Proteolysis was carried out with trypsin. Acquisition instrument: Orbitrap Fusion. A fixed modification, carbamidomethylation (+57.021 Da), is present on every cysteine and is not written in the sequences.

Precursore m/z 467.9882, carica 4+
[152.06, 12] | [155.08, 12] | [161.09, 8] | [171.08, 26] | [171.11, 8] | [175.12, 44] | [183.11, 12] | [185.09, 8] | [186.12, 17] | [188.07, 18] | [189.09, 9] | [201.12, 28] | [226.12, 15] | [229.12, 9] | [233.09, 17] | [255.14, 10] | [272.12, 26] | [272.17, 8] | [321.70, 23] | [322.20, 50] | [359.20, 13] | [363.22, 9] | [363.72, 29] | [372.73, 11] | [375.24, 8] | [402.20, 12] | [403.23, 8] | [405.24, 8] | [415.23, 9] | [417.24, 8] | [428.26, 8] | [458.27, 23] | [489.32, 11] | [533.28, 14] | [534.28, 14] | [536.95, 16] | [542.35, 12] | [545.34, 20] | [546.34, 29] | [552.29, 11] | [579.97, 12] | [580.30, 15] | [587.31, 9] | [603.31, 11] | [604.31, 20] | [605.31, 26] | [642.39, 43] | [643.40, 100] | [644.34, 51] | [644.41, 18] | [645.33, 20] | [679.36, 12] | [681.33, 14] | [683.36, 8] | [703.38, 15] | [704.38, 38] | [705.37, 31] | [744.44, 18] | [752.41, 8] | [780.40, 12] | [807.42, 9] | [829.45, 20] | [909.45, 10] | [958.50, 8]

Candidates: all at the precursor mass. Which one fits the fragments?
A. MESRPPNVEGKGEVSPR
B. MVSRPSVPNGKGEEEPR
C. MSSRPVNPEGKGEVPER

A. Matched b and y ions: 12 for A, 3 for B and 3 for C.

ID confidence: secure
Marked peaks: 175.12 = y1, 272.17 = y2, 359.20 = y3, 458.27 = y4, 587.31 = y5, 644.34 = y6, 829.45 = y8, 415.23 = y8 2+, 958.50 = y9, 683.36 = y13 2+, 536.95 = y15 3+, 579.97 = y16 3+, 255.14 = y2-NH3, 752.41 = y14-H2O 2+, 233.09 = a2, 580.30 = y16 3+ 13C